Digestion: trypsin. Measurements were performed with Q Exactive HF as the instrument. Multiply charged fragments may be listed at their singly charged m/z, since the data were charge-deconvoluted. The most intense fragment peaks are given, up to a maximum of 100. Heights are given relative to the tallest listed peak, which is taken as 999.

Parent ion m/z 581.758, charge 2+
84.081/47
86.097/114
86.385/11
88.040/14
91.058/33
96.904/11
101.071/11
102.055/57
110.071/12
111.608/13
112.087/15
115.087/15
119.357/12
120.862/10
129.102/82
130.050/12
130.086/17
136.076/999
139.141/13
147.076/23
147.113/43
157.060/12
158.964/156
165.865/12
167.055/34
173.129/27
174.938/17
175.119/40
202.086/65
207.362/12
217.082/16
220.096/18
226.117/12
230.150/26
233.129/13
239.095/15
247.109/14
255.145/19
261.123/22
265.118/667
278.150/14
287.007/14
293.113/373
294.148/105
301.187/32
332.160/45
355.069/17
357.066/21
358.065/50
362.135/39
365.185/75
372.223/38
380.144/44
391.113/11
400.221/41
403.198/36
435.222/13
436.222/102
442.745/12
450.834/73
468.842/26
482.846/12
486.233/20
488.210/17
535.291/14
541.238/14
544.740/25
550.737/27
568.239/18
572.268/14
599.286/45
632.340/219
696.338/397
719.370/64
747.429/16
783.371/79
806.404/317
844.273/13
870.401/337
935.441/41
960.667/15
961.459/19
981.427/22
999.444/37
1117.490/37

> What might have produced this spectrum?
{"YESSPYAAM(+15.99)K": "99%"}

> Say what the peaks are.
y(1) 147.113, y(2) 294.148, y(3) 365.185, y(4) 436.222, y(5) 599.286, y(6) 696.338, y(7) 783.371, y(8) 870.401, y(9) 999.444, b(2) 293.113, b(3) 380.144, y(1)-H2O 129.102, y(1)-NH3 130.086, y(2)-CH4SO 230.150, y(3)-CH4SO 301.187, y(4)-CH4SO 372.223, y(5)-CH4SO 535.291, y(6)-CH4SO 632.340, y(7)-CH4SO 719.370, y(8)-CH4SO 806.404, y(9)-CH4SO 935.441, y(9)-H2O 981.427, b(3)-H2O 362.135, a(2) 265.118, internal ES 217.082, internal PY-CO 233.129, internal PY 261.123, internal PYA 332.160, internal PYAA 403.198, immonium K-NH3 84.081, immonium E 102.055, immonium Y 136.076